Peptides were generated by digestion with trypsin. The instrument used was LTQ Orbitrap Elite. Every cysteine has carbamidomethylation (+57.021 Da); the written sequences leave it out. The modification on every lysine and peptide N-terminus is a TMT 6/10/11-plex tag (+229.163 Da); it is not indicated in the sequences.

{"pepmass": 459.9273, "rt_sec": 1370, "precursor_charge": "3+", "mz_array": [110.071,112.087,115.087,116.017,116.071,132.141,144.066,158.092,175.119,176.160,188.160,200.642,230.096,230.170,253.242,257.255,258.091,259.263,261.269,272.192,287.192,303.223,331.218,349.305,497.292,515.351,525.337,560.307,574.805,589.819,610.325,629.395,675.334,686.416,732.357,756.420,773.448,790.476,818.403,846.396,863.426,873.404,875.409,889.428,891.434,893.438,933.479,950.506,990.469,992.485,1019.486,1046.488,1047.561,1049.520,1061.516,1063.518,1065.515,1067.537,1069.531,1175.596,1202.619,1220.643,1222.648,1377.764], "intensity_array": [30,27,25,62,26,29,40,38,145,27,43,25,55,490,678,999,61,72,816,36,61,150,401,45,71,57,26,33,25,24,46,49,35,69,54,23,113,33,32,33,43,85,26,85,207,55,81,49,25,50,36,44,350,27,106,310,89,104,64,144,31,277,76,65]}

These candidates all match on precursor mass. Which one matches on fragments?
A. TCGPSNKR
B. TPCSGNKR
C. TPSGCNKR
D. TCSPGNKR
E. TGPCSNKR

Answer: B
The b and y ions that match come to 5 for A, 8 for B, 6 for C, 6 for D and 5 for E.

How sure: 99%
Matched peaks: 112.087 -> Imm-R-NH3 | 158.092 -> y1-NH3 | 175.119 -> y1 | 230.170 -> tag ion | 303.223 -> a1 | 331.218 -> b1 | 515.351 -> y2-NH3 | 560.307 -> a3 | 629.395 -> y3-NH3 | 675.334 -> b4 | 686.416 -> y4-NH3 | 732.357 -> b5 | 773.448 -> y5-NH3 | 790.476 -> y5 | 818.403 -> a6 | 846.396 -> b6 | 933.479 -> y6-NH3 | 950.506 -> y6 | 1047.561 -> y7 | 1377.764 -> p